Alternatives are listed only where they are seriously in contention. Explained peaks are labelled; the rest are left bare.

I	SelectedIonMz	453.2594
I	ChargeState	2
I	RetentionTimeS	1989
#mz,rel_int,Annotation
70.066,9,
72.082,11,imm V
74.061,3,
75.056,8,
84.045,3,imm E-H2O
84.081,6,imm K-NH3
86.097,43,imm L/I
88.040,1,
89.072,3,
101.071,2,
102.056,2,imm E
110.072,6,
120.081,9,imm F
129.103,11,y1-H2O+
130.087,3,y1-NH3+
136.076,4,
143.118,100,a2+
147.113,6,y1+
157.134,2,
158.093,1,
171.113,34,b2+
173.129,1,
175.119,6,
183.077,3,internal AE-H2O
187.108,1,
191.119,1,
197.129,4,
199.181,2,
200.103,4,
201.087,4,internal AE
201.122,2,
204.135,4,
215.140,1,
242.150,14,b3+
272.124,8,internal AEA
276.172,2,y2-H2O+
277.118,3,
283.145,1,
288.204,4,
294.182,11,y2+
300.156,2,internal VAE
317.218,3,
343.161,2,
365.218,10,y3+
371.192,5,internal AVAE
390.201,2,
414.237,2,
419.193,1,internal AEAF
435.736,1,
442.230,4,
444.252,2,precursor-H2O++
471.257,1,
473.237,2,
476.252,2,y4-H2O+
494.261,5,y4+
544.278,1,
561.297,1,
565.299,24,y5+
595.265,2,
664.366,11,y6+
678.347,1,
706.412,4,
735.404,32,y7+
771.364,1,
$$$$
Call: GIAVAEAFK
P(correct): 0.99
Modifications: none; Chemical formula: C42H68N10O12; Monoisotopic mass: 904.5018 Da; Matched intensity: 78%; Bonds covered: 7 of 8; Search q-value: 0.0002; Residues the ladder does not order: G1-I2

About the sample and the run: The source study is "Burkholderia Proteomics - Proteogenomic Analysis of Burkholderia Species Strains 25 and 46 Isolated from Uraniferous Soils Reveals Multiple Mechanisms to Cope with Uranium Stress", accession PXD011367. This one is from Burkholderia sp. H5.7(2011). Conditions of this sample: strain: SRS-46; genome: SAMN08567954; material: cells; treatment: untreated (no uranium); dose: 0 µM uranium; time: 1 day; medium: 4 M medium with 0.04% yeast extract. For digestion, trypsin was used. Measured on Q Exactive.